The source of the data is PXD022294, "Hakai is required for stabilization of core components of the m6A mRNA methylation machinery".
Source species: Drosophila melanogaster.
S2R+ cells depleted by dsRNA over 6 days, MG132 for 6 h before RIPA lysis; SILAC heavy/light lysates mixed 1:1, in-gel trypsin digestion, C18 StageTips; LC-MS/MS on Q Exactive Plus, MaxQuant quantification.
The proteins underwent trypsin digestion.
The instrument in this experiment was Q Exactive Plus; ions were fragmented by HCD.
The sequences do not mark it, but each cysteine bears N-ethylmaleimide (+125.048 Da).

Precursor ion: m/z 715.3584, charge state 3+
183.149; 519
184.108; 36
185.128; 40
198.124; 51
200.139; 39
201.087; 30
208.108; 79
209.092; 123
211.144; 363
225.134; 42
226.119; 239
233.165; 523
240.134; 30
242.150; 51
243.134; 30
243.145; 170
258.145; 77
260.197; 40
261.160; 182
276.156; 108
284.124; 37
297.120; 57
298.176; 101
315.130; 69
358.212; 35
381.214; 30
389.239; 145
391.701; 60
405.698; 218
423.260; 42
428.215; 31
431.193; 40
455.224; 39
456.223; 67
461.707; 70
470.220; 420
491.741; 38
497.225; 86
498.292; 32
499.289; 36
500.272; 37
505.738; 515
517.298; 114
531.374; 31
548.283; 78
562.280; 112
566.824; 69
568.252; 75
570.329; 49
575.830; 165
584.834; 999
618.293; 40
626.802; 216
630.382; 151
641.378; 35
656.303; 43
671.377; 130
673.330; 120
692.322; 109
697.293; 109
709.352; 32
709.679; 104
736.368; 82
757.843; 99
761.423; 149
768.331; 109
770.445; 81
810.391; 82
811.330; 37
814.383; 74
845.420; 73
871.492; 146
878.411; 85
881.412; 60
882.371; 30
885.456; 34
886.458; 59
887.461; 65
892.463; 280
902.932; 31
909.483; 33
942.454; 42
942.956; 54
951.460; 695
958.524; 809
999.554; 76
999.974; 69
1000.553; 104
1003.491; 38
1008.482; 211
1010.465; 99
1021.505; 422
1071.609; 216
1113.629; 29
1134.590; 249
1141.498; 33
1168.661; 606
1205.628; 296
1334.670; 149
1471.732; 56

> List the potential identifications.
KNPDAFHEAIEMMLQLEK (very high)

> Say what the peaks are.
185.128,internal AI
201.087,internal EA
225.134,b2-18
226.119,b2-17
242.150,internal LQ
243.134,internal IE
243.145,b2
258.145,y2-18
276.156,y2
284.124,internal PDA
381.214,y6^2
389.239,y3
405.698,b7^2
431.193,internal PDAF
455.224,b4
461.707,b8-17^2
470.220,b8^2
497.225,b9-17^2
499.289,y4-18
500.272,y4-17
505.738,b9^2
517.298,y4
562.280,b10^2
568.252,internal PDAFH
618.293,b11-17^2
626.802,b11^2
630.382,y5
656.303,b6-17
673.330,b6
692.322,b12^2
697.293,internal PDAFHE
709.352,parent-18^3
709.679,parent-17^3
736.368,y12^2
757.843,b13^2
761.423,y6
810.391,b7
814.383,b14^2
845.420,y14^2
878.411,b15^2
892.463,y7
902.932,y15^2
942.454,y16-18^2
942.956,y16-17^2
951.460,y16^2
999.974,y17-17^2
1003.491,y8-18
1008.482,y17^2
1010.465,b9
1021.505,y8
1134.590,y9
1205.628,y10
1334.670,y11
1471.732,y12
Likely interfering peptide: FLPLSTVTFYLK (2+), giving y2 260.197, b2 261.160, b3 358.212, y3 423.260, y4 570.329, y5 671.377, y6 770.445, y7 871.492, y8 958.524, y9 1071.609, y10 1168.661